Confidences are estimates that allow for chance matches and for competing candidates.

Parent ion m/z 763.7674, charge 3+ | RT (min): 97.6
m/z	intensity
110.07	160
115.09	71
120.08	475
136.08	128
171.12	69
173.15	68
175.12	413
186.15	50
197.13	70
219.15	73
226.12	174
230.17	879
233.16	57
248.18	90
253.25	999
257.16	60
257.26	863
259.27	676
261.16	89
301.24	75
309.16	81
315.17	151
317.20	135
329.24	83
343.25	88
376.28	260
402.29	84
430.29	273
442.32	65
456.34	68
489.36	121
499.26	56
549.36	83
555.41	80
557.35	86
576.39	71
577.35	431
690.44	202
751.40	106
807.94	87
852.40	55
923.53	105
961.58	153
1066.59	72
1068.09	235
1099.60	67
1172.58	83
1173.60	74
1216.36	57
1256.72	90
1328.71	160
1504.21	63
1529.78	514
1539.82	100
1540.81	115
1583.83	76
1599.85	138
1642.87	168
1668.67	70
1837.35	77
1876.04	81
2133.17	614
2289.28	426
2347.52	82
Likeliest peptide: (+229.16)-SLFIPQYLDSNLIIFVR and a sodium ion in place of a proton (+21.982 Da), position not fixed by the fragments
Estimated confidence: 0.90
Precursor neutral mass: 2288.280 Da
Annotation: 230.17 cleaved tag, 1529.78 b11, 120.08 immonium F, 577.35 b3, 2289.28 p, 175.12 y1, 430.29 b2, 690.44 b4, 1642.87 b12, 1328.71 b9, 961.58 y8, 315.17 SNL internal, 1599.85 y13, 317.20 b1, 136.08 immonium Y, 402.29 a2, 549.36 a3, 257.16 y2-NH3

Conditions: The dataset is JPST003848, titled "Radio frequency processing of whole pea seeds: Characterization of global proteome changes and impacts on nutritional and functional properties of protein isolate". Origin (species): Lathyrus oleraceus subsp. oleraceus. Experimental condition: material: seed protein isolate. Enzyme used for proteolysis: trypsin. Tandem mass spectra were obtained on Q Exactive.